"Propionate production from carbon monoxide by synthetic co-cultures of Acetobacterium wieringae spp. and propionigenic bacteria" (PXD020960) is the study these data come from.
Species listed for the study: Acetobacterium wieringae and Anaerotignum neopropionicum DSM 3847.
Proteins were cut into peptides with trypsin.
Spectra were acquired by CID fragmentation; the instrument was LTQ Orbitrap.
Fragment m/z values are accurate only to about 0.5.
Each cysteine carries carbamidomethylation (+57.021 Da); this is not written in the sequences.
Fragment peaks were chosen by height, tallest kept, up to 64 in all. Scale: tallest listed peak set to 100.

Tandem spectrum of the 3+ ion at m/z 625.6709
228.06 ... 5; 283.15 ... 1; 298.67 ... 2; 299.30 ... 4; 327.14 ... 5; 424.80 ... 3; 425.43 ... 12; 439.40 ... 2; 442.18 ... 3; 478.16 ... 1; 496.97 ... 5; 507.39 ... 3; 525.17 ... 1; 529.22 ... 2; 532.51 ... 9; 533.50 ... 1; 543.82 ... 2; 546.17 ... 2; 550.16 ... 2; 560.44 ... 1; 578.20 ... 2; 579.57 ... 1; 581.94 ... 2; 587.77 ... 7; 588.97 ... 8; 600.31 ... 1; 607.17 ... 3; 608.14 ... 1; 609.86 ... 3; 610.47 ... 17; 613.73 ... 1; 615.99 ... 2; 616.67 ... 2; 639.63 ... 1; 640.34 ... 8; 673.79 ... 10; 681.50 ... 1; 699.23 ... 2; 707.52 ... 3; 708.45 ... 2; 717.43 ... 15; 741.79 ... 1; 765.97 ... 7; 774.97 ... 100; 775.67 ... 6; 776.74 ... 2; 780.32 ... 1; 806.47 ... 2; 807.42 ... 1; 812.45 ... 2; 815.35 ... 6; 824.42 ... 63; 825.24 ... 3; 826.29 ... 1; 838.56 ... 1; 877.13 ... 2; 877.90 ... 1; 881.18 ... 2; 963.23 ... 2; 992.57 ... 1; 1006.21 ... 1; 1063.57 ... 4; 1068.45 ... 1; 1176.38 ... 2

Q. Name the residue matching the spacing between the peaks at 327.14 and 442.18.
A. The spacing of 115.04 matches aspartate (D), whose residue mass is 115.03.

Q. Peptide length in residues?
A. 19 residues.

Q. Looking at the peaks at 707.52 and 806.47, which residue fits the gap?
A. The gap amounts to 98.95; the matching residue is valine (V) at residue mass 99.07.

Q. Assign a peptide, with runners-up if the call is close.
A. GGLVDSVALADAVEAGKFR
ID confidence: 0.99

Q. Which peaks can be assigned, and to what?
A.
774.97,y15²⁺
824.42,y16²⁺
610.47,b7-H2O
717.43,y14²⁺
673.79,y13²⁺
532.51,y10²⁺
640.34,b14-H2O²⁺
588.97,y11²⁺
765.97,y15-H2O²⁺
587.77,y17³⁺
228.06,b3
327.14,b4
496.97,y9²⁺
1063.57,y10
707.52,y6
507.39,y4
442.18,b5
806.47,y7
529.22,b6
699.23,b8
807.42,y7+i

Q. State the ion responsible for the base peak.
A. It is y15²⁺ at m/z 774.97: the last 15 residues (DSVALADAVEAGKFR), charge 2+.